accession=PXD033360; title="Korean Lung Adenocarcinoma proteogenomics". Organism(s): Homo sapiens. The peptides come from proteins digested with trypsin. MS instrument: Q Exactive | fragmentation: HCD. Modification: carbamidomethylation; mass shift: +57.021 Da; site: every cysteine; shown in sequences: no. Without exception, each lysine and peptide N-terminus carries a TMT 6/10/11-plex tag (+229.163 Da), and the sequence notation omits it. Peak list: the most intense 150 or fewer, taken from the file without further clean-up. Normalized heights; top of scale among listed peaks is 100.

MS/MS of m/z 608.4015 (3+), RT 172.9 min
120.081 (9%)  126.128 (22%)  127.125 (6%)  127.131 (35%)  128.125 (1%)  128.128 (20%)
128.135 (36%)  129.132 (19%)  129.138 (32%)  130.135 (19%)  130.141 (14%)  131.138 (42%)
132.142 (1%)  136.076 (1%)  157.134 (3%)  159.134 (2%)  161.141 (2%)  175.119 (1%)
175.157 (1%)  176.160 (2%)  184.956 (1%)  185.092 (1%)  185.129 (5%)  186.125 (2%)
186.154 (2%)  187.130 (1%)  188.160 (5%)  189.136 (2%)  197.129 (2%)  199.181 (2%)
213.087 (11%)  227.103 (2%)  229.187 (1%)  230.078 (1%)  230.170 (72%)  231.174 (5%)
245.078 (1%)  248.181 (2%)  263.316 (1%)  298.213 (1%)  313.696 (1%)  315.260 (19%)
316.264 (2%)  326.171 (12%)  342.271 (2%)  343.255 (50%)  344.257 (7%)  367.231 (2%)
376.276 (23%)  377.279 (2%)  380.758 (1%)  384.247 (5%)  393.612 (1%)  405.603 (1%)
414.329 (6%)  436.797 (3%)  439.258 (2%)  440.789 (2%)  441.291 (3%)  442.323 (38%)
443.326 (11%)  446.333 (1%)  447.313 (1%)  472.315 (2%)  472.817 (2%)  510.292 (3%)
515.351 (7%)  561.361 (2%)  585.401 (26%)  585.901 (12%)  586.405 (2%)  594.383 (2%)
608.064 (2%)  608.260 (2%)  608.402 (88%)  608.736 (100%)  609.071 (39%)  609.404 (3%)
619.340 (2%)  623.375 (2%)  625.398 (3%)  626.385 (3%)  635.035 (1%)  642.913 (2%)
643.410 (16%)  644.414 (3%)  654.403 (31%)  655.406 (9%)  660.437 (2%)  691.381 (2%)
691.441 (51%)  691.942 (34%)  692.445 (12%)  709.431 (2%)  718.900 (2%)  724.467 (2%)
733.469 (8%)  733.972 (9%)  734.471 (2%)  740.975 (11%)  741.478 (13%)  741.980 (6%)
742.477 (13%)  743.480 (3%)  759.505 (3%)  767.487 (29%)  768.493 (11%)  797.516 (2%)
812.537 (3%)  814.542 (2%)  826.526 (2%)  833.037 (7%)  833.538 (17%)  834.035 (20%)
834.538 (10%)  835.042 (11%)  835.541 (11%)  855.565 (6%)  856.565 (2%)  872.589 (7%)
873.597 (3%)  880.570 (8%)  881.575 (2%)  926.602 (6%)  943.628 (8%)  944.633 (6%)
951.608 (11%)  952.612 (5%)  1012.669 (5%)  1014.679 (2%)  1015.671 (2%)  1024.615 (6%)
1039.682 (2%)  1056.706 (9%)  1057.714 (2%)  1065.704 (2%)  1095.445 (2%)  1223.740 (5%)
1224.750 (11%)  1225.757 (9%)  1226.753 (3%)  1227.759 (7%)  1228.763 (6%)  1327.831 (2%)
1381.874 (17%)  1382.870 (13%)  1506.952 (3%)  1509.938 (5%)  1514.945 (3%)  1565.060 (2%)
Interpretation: LVPDLLAIVQRK - 0.99
Precursor error: +0.9 ppm
Share of listed intensity explained: 81%
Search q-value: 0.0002
Organism: Homo sapiens
Residues the ladder does not order: Q10-R11
Peak assignments: [(376.276, "y1"), (660.437, "y3"), (759.505, "y4"), (872.589, "y5"), (436.797, "y5^2+"), (943.628, "y6"), (472.315, "y6^2+"), (1056.706, "y7"), (585.401, "y8^2+"), (642.913, "y9^2+"), (1381.874, "y10"), (691.441, "y10^2+"), (740.975, "y11^2+"), (343.255, "b1"), (442.323, "b2"), (654.403, "b4"), (767.487, "b5"), (880.570, "b6"), (951.608, "b7"), (724.467, "b11^2+"), (515.351, "y2-NH3"), (643.410, "y3-NH3"), (855.565, "y5-NH3"), (926.602, "y6-NH3"), (1039.682, "y7-NH3"), (315.260, "a1"), (414.329, "a2"), (608.402, "precursor^3+"), (157.134, "internal LA-CO"), (185.092, "internal PD-CO"), (185.129, "internal LA"), (197.129, "internal VP"), (213.087, "internal PD"), (298.213, "internal LLA"), (326.171, "internal PDL"), (439.258, "internal PDLL"), (510.292, "internal PDLLA"), (623.375, "internal PDLLAI"), (230.170, "cleaved tag"), (126.128, "reporter"), (127.125, "reporter"), (127.131, "reporter"), (128.125, "reporter"), (128.128, "reporter"), (128.135, "reporter"), (129.132, "reporter"), (129.138, "reporter"), (130.135, "reporter"), (130.141, "reporter"), (131.138, "reporter"), (132.142, "reporter isotope"), (231.174, "cleaved tag isotope"), (316.264, "a1 isotope"), (344.257, "b1 isotope"), (377.279, "y1 isotope"), (443.326, "b2 isotope"), (472.817, "y6^2+ isotope"), (585.901, "y8^2+ isotope"), (586.405, "y8^2+ 2nd isotope"), (608.736, "precursor^3+ isotope"), (609.071, "precursor^3+ 2nd isotope"), (609.404, "precursor^3+ 3rd isotope"), (644.414, "y3-NH3 isotope"), (655.406, "b4 isotope"), (691.942, "y10^2+ isotope"), (692.445, "y10^2+ 2nd isotope"), (741.478, "y11^2+ isotope"), (741.980, "y11^2+ 2nd isotope"), (768.493, "b5 isotope"), (856.565, "y5-NH3 isotope"), (873.597, "y5 isotope"), (881.575, "b6 isotope"), (944.633, "y6 isotope"), (952.612, "b7 isotope"), (1057.714, "y7 isotope"), (1382.870, "y10 isotope")]